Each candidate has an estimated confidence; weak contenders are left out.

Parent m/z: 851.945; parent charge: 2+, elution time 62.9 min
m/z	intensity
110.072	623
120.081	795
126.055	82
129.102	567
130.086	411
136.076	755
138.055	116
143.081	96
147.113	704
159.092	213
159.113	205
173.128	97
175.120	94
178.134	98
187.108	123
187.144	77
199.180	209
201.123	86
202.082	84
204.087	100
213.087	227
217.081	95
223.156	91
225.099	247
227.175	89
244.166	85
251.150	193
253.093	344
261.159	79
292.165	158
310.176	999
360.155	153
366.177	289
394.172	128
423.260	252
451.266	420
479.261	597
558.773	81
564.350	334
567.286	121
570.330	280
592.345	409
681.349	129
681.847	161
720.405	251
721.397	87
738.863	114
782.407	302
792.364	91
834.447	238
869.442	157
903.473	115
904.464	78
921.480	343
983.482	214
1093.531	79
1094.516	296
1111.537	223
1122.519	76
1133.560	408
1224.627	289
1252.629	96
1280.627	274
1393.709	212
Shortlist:
* LLDHLQNSPDFLYK, probability 0.99
Mods: none
Cleavages seen: 11 of 13
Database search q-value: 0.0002
Protein match: Probable ATP-dependent RNA helicase pitchoune (pit, Q9VD51)
Protein positions: 320-333
Order not shown by the fragments: P9-D10
Fragment ions:
147.11 y1
310.18 y2
423.26 y3
570.33 y4
782.41 y6
869.44 y7
983.48 y8
1111.54 y9
1224.63 y10
681.35 y11^2
738.86 y12^2
227.18 b2
479.26 b4
592.35 b5
720.41 b6
834.45 b7
921.48 b8
1133.56 b10
567.29 b10^2
1280.63 b11
1393.71 b12
129.10 y1-18
130.09 y1-17
292.17 y2-18
1093.53 y9-18
1094.52 y9-17
903.47 b8-18
558.77 b10-17^2
199.18 a2
451.27 a4
564.35 a5
1252.63 a11
202.08 internal NS
213.09 internal PD
223.16 internal HL-28
225.10 internal DH-28
251.15 internal HL
253.09 internal DH
261.16 internal FL
360.16 internal PDF
366.18 internal LDH
110.07 H immonium
120.08 F immonium
136.08 Y immonium
681.85 y11^2 iso1

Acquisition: Species sampled: Drosophila melanogaster. Peptides were generated by digestion with trypsin. How were the spectra acquired? On Q Exactive, using HCD.